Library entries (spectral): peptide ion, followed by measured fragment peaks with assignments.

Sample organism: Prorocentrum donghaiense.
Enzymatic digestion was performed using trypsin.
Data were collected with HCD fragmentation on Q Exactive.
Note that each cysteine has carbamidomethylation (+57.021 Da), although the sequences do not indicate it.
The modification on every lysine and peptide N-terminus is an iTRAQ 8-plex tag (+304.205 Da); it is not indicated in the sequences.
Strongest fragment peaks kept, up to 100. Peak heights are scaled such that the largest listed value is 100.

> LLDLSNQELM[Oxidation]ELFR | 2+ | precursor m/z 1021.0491
• 104.408;2
• 110.072;3
• 131.090;62
• 133.090;6
• 139.087;3
• 141.093;14
• 141.102;5
• 143.100;22
• 145.100;12
• 145.109;15
• 147.109;22
• 149.116;3
• 158.092;3 y1-NH3
• 159.103;3
• 161.111;4
• 162.094;2
• 162.132;11
• 163.098;5
• 163.110;4
• 165.118;3
• 166.101;4
• 175.118;29 y1
• 182.601;2
• 185.139;2
• 197.128;3
• 201.183;29
• 203.184;17
• 205.190;3
• 211.143;10
• 213.159;6
• 215.140;3
• 219.193;20
• 221.193;12
• 223.200;3
• 241.154;6
• 244.136;4
• 246.143;64
• 248.150;100
• 248.176;3
• 250.151;23
• 259.094;5
• 261.099;5
• 304.225;14
• 305.159;3 y2-NH3
• 305.209;28 whole tag
• 326.168;4
• 353.218;3
• 359.226;8
• 361.233;15
• 363.233;3
• 390.298;16 a1
• 417.290;5
• 418.293;96 b1
• 435.270;14 y3
• 451.315;22
• 455.266;3
• 473.671;3
• 503.381;6 a2
• 522.353;11
• 531.375;20 b2
• 550.627;2
• 564.310;9 y4
• 593.388;11
• 609.335;3
• 646.404;51 b3
• 647.417;7
• 759.482;11 b4
• 760.434;13 y6-CH4SO
• 778.470;5
• 781.831;3
• 846.521;3 b5
• 849.512;5
• 870.465;3
• 889.475;3 y7-CH4SO
• 918.499;3
• 946.018;3
• 954.022;4
• 954.494;4
• 989.048;55 precursor-CH4SO^2+
• 1013.541;4
• 1017.534;4 y8-CH4SO
• 1088.618;4 b7
• 1130.679;13
• 1131.652;3
• 1217.665;6 b8
• 1218.612;20
• 1245.682;4
• 1314.683;3
• 1331.693;31 y11-CH4SO
• 1446.730;19
• 1447.715;12
• 1542.766;4
• 1559.805;41 y13-CH4SO
• 1672.879;45
• 1756.915;3
• 1830.948;3
• 1903.151;3
Match probability: 99%

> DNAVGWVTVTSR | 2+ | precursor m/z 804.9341
• 101.364;6
• 104.900;6
• 141.092;13
• 141.102;13
• 143.099;23
• 145.099;10
• 145.109;11
• 147.109;21
• 149.116;5
• 157.097;7 internal VG
• 158.092;9 y1-NH3
• 159.091;13 immonium W
• 161.110;6
• 175.119;49 y1
• 184.153;6
• 201.122;11 internal VT
• 201.182;100
• 203.183;35
• 205.190;9
• 219.192;34
• 221.193;7
• 223.199;10
• 262.149;7 y2
• 305.209;27 whole tag
• 307.830;6
• 312.228;6
• 322.236;8
• 346.172;7 y3-NH3
• 362.231;10
• 363.197;6 y3
• 420.236;97 b1
• 461.294;6
• 462.266;8 y4
• 471.713;7
• 534.278;36 b2
• 548.366;58
• 563.308;9 y5
• 577.319;22 a3
• 605.316;53 b3
• 662.385;9 y6
• 704.386;24 b4
• 735.390;29
• 761.404;40 b5
• 795.921;12 precursor-H2O^2+
• 796.417;25 precursor-NH3^2+
• 848.468;34 y7
• 905.476;55 y8
• 919.493;13
• 947.529;45
• 948.510;8
• 1004.547;26 y9
• 1065.667;7
• 1075.586;28 y10
• 1189.628;84 y11
• 1304.660;96
• 1390.684;24
• 1462.751;10
• 1466.759;14
• 1468.773;11
Match probability: 99%

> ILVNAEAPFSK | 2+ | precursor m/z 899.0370
• 101.071;11
• 102.056;3
• 102.086;2
• 102.672;2
• 104.053;6
• 110.072;17
• 112.087;3
• 136.075;4
• 139.086;18
• 141.093;33
• 141.102;20
• 143.100;39
• 145.100;19
• 145.110;32
• 147.109;47
• 149.116;18
• 157.097;4
• 158.092;5
• 159.091;5
• 159.104;15
• 161.110;16
• 163.111;6
• 165.117;3
• 166.102;3
• 169.097;5
• 175.119;15
• 176.114;3
• 183.149;10
• 198.087;3
• 201.183;94
• 203.183;45
• 205.190;19
• 217.134;4
• 219.193;56
• 221.194;38
• 223.201;13
• 226.118;16
• 233.131;3
• 245.128;3
• 255.086;4
• 257.127;3
• 259.090;7
• 304.227;6
• 305.208;41 whole tag
• 320.164;3
• 337.150;3
• 354.177;4
• 359.703;3
• 374.232;3
• 376.246;5
• 390.297;21 a1
• 404.275;3
• 417.290;4
• 418.293;100 b1
• 432.258;4
• 432.319;3
• 451.314;44 y1
• 500.216;4
• 503.379;3 a2
• 531.376;36 b2
• 533.320;11
• 538.347;18 y2
• 548.841;3
• 550.293;4
• 562.276;4
• 564.285;5
• 571.055;3
• 627.317;4
• 627.829;5
• 630.441;23 b3
• 635.330;20
• 651.429;12
• 718.398;13
• 744.485;16 b4
• 766.365;5
• 777.390;4
• 782.469;42 y4
• 815.525;18 b5
• 837.433;3
• 849.029;5
• 853.500;13 y5
• 865.467;24
• 874.447;3
• 932.597;6
• 944.564;15 b6
• 982.557;4 y6
• 1003.549;3
• 1015.612;21 b7
• 1033.542;4
• 1147.654;3
• 1167.609;12 y8
• 1266.690;6 y9
• 1379.758;5 y10
• 1491.831;3
• 1492.852;29
• 1578.907;4
• 1654.932;4
Match probability: 99%